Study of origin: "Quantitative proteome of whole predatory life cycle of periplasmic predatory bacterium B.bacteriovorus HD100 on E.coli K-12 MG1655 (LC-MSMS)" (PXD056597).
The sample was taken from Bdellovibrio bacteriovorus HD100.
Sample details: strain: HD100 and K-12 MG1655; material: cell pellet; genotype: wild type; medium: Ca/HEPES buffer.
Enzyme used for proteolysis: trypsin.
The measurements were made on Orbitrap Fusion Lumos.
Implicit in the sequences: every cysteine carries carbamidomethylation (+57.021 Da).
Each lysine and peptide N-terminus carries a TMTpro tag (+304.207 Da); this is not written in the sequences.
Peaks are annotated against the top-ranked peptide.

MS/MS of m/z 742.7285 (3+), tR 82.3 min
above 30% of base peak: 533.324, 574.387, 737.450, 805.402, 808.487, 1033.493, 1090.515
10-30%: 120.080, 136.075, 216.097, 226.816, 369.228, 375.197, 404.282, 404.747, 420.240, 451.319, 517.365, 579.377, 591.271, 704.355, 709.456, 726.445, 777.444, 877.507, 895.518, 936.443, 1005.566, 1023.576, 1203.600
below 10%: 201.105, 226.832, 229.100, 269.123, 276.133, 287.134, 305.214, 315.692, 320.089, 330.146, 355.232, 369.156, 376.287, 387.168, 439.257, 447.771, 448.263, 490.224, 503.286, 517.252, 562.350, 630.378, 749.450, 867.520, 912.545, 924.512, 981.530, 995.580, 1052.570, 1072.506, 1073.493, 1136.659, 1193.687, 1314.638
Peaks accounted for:
y3+ +AER 375.197
y4+ +D 490.224
y5+ +T 591.271
y6+ +L 704.355
y7+ +T 805.402
y8+ +M 936.443
y9+ +P 1033.493
y9++ 517.252
y10+ +G 1090.515
y11+ +I 1203.600
b1+ +V 404.282
b2+ +I 517.365
b3+ +G 574.387
b4+ +Y 737.450
b5+ +A 808.487
b6+ +S 895.518
b7+ +Q 1023.576
b8+ +I 1136.659
b9+ +G 1193.687
y2-NH3+ 287.134
y10-H2O+ 1072.506
y10-NH3+ 1073.493
y12-NH3+ 1314.638
b6-H2O+ 877.507
b7-H2O+ 1005.566
a1+ 376.287
a4+ 709.456
a6+ 867.520
a7+ 995.580
int. PM-CO 201.105
int. SQ 216.097
int. PM 229.100
int. PMT 330.146
int. GPMT 387.168
imm Y 136.075
whole tag 305.214
Likeliest peptide: VIGYASQIGPMTLTDAER (confidence 99%)
PTMs: only the fixed ones; Calculated monoisotopic mass: 2225.1687 Da; Mass error: -2.2 ppm; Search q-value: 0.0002; Source protein: Chorismate synthase (aroC, Q6MHP7); Residues: 157-174